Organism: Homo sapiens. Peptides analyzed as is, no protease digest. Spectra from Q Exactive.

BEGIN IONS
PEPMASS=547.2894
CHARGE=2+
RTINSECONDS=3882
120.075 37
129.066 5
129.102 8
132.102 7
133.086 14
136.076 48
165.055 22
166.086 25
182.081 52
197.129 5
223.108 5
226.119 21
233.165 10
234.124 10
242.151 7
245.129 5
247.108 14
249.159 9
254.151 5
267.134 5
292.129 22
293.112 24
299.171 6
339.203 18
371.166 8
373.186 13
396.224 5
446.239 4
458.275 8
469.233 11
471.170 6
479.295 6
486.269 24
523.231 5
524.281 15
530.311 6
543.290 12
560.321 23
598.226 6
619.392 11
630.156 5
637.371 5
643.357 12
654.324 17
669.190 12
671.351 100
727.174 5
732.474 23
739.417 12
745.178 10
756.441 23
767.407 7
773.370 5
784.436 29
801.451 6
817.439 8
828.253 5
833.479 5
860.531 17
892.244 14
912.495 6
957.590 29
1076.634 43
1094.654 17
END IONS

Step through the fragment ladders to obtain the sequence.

With a charge of 2+, the precursor at m/z 547.2894 amounts to 1092.564 Da as a neutral molecule.

Reading the b ions from the N-terminus, with a proton (1.007) as the start:
b2 245.129: +244.122 = possibly F + P, or L/I + M
b3 373.186: +128.057 = Q
b4 486.269: +113.083 = L/I
b5 543.290: +57.021 = G
b6 671.351: +128.061 = Q
b7 784.436: +113.085 = L/I
b8 912.495: +128.059 = Q
Step from the final b ion to the whole peptide (MH+ - H2O): 163.07 = Y

These singly charged ions give only part of the sequence: (244.122 Da)QLGQLQY. I and L are not distinguished.

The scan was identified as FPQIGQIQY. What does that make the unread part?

244.122: FP, 244.121 by calculation
The whole peptide comes to 1092.560 Da, against 1092.564 measured.

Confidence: 0.98
Labelled peaks:
136.076 immonium Y
182.081 y1
245.129 b2
292.129 y2-H2O
293.112 y2-NH3
299.171 internal QIG
339.203 internal PQI
373.186 b3
396.224 internal PQIG
458.275 a4
486.269 b4
524.281 internal PQIGQ
543.290 b5
637.371 internal PQIGQI
643.357 a6
654.324 b6-NH3
671.351 b6
756.441 a7
767.407 b7-NH3
784.436 b7
912.495 b8
Looks chimeric with: HPQIIIRAF (2+), giving y1 166.086, y5 619.392, y6 732.474, y7 860.531, y8 957.590